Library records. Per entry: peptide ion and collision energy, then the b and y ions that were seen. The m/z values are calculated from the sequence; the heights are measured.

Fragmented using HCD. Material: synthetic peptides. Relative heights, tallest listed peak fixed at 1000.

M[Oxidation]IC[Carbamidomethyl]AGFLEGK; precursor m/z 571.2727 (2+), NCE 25
147.11 20 = y1
204.13 170 = y2
261.13 290 = b2
333.18 100 = y3
421.16 130 = b3
441.21 70 = y8++
446.26 70 = y4
492.19 40 = b4
593.33 50 = y5
650.35 230 = y6
696.28 30 = b6
721.39 300 = y7
809.37 30 = b7
881.42 1000 = y8
938.41 40 = b8
994.50 80 = y9

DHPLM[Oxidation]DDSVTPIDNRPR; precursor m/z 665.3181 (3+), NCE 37
175.12 60 = y1
253.09 1000 = b2
271.66 210 = y4++
272.17 140 = y2
329.17 20 = y5++
350.15 50 = b3
428.27 10 = y3
434.24 150 = y7++
463.23 20 = b4
484.77 60 = y8++
534.30 20 = y9++
542.32 320 = y4
577.82 290 = y10++
635.33 170 = y11++
657.34 40 = y5
692.84 60 = y12++
766.36 50 = y13++
770.43 20 = y6
822.90 30 = y14++
867.48 140 = y7
871.43 60 = y15++
927.35 10 = b8
968.53 50 = y8
1154.63 20 = y10

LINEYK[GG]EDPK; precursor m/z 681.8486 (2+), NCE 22
147.11 30 = y1
227.18 290 = b2
244.17 1000 = y2
341.22 110 = b3
359.19 60 = y3
470.26 100 = b4
488.24 90 = y4
511.74 20 = y7++
568.76 740 = y8++
625.31 220 = y9++
633.32 60 = b5
730.37 170 = y5
875.46 90 = b6
893.44 270 = y6
1004.50 90 = b7
1022.48 200 = y7
1119.53 850 = b8
1136.52 830 = y8
1216.58 10 = b9
1249.61 20 = y9

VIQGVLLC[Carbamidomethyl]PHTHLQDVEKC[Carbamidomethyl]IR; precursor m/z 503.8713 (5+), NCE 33
175.12 448 = y1
213.16 478 = b2
288.20 60 = y2
341.22 60 = b3
402.72 239 = y6++
448.23 134 = y3
497.31 75 = b5
512.60 448 = y12+++
544.95 478 = y13+++
576.33 373 = y4
598.29 388 = y14+++
635.99 104 = y15+++
649.34 284 = y10++
699.86 522 = y11++
705.37 492 = y5
768.39 507 = y12++
804.44 269 = y6
816.92 1000 = y13++
896.93 209 = y14++
919.47 328 = y7
953.47 75 = y15++
1047.53 239 = y8
1160.61 134 = y9
1297.67 104 = y10

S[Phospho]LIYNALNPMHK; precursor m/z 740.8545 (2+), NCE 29
147.11 70 = y1
281.09 170 = b2
284.17 150 = y2
394.17 400 = b3
415.21 20 = y3
462.74 20 = y8++
512.26 460 = y4
544.27 160 = y9++
600.81 100 = y10++
626.31 240 = y5
739.39 210 = y6
742.32 30 = b6
810.43 250 = y7
924.47 490 = y8
1087.54 1000 = y9
1200.62 70 = y10

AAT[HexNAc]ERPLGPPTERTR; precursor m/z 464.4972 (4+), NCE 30
143.08 410 = b2
175.12 250 = y1
216.64 400 = y3++
276.17 60 = y2
427.25 450 = y11+++
428.74 320 = y7++
457.25 280 = y8++
470.26 80 = y12+++
513.79 40 = y9++
562.31 1000 = y10++
595.31 170 = y14+++
759.41 320 = y6